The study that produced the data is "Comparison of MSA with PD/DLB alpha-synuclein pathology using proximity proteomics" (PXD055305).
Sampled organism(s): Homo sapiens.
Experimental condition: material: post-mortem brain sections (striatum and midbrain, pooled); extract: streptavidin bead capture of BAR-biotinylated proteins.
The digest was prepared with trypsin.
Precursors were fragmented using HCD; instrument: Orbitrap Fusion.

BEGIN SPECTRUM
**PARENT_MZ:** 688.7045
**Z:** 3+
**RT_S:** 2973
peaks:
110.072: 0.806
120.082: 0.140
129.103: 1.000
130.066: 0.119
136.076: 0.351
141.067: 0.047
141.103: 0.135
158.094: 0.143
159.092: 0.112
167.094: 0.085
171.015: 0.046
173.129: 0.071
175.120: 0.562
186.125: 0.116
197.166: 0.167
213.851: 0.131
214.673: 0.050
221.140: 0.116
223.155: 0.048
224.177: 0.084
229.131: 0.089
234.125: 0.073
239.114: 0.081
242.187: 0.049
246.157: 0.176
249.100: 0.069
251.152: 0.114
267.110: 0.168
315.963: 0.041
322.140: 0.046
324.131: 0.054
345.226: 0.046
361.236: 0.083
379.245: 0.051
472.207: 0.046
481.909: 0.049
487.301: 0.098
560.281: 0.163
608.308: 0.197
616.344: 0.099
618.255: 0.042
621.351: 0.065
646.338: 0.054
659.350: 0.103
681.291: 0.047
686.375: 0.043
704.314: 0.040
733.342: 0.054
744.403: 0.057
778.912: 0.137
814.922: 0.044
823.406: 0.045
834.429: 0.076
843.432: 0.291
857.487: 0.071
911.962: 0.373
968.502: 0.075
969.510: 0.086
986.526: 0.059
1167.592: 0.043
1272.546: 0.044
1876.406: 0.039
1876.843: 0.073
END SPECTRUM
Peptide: KIHEE[+57.0215]EVRELQEQLAR
Estimated confidence: 35%
Other possibilities: KIHEEE[+57.0215]VRELQEQLAR 35%
The fragments leave the site open.
Neutral mass: 2063.092 Da
Fragment ions, assuming the first:
m/z 110.072: imm H
m/z 158.094: y1-NH3
m/z 175.120: y1
m/z 223.155: int IH-CO
m/z 224.177: b2-H2O
m/z 229.131: y2-NH3
m/z 239.114: int HE-CO
m/z 242.187: b2
m/z 246.157: y2
m/z 249.100: int HE-H2O
m/z 251.152: int IH
m/z 267.110: int HE
m/z 361.236: b3-H2O
m/z 379.245: b3
m/z 487.301: y4
m/z 608.308: y14+++
m/z 616.344: y5
m/z 621.351: y10++
m/z 744.403: y6
m/z 778.912: y12++
m/z 823.406: b6
m/z 834.429: y13-H2O++
m/z 843.432: y13++
m/z 857.487: y7
m/z 911.962: y14++
m/z 968.502: y15++
m/z 969.510: y8-NH3
m/z 986.526: y8